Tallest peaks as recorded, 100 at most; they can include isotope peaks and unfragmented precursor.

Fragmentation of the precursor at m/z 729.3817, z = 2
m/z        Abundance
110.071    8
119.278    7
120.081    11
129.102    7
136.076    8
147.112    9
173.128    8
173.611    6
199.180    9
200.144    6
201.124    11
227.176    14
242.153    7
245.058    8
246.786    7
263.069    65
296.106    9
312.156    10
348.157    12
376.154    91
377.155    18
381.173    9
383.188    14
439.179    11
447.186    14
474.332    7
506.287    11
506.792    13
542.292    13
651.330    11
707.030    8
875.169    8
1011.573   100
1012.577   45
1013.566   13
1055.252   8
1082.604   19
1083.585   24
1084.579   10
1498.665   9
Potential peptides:
#1 M(ox)DLAPPEDVLLTK [90%]
Mods: oxidation on M1
Elemental formula: C64H108N14O22S
Calculated mass: 1456.7483 Da
Precursor mass error: +0.4 ppm
Intensity explained: 70%
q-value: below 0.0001
Protein match: Microtubule-associated protein 4 (Map4, P27546)
What each peak is: 129.102 y1-H2O; 147.112 y1; 199.180 LL-CO internal; 227.176 LL internal; 245.058 b2-H2O; 263.069 b2; 312.156 b3-CH4SO; 348.157 a3; 376.154 b3; 377.155 b3 isotope; 439.179 PPED internal; 447.186 b4; 474.332 y4; 506.287 y9^2; 506.792 y9^2 isotope; 651.330 PPEDVL internal; 1011.573 y9; 1012.577 y9 isotope; 1082.604 y10

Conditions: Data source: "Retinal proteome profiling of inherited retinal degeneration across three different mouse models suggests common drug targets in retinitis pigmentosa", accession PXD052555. Sample species: Mus musculus. Experimental condition: material: retina; genotype: Pde6b rd10 homozygous; health: retinitis pigmentosa model; time: postnatal day 38; setting: dark rearing to postnatal day 28, then cyclic light rearing for 9 days; sex: female. Peptides were produced with trypsin as the protease. Precursors were fragmented using HCD; instrument: Q Exactive.